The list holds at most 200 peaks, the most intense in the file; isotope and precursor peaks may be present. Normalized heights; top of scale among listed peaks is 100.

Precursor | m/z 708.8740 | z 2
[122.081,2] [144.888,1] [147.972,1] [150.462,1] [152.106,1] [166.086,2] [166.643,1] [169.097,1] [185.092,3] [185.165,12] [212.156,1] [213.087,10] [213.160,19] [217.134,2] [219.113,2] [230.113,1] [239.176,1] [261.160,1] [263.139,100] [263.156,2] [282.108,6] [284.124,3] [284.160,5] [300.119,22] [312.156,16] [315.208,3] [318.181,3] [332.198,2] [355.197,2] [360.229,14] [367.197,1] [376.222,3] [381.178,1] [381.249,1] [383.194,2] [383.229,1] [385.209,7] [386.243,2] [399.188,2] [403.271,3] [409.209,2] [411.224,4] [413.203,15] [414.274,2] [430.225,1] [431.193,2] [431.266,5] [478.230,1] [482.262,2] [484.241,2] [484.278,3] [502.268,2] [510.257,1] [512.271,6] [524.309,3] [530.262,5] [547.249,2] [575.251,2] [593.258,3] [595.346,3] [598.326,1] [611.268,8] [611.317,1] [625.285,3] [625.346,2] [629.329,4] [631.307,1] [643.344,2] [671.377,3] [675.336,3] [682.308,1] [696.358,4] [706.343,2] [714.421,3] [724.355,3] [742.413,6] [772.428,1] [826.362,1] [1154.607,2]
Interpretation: VIFAPDVPSDLPF
Confidence: secure
Elemental formula: C69H101N13O19; Bonds covered: 8 of 12; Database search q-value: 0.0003; Observed mass: 1415.733 Da; Order not fixed by the main ion series: V1-I2, P5-D6, P8-D10
Assigned peaks:
y1 166.086
int(AP) 169.097
int(PS) 185.092
a2 185.165
int(PD) 213.087
b2 213.160
int(FA) 219.113
int(IF) 261.160
y2 263.139
int(PSD-H2O) 282.108
int(APD) 284.124
int(VPS) 284.160
int(PSD) 300.119
int(PDV) 312.156
int(IFA) 332.198
b3 360.229
y3 376.222
int(APDV) 383.194
int(DVPS) 399.188
a4 403.271
int(PDVP) 409.209
int(PSDL) 413.203
int(FAPD) 431.193
b4 431.266
int(PSDLP) 510.257
int(PDVPSD) 611.268
b6 643.344
y6 675.336
a7 714.421
b7 742.413
b11 1154.607

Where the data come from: Sample origin: Caenorhabditis elegans. Sample conditions: strain: syp-4::ha(ie29); gfp::cosa-1(meIs8); genotype: HA-tagged SYP-4, GFP-tagged COSA-1; material: meiotic nuclei from germline; time: young adult (48 hours after L1); medium: peptone-enriched nematode growth medium with E. coli OP50; treatment: bait: anti-HA antibody (SYP-4::HA); extract: anti-HA immunoprecipitation, in-gel digestion. Proteins were digested with chymotrypsin.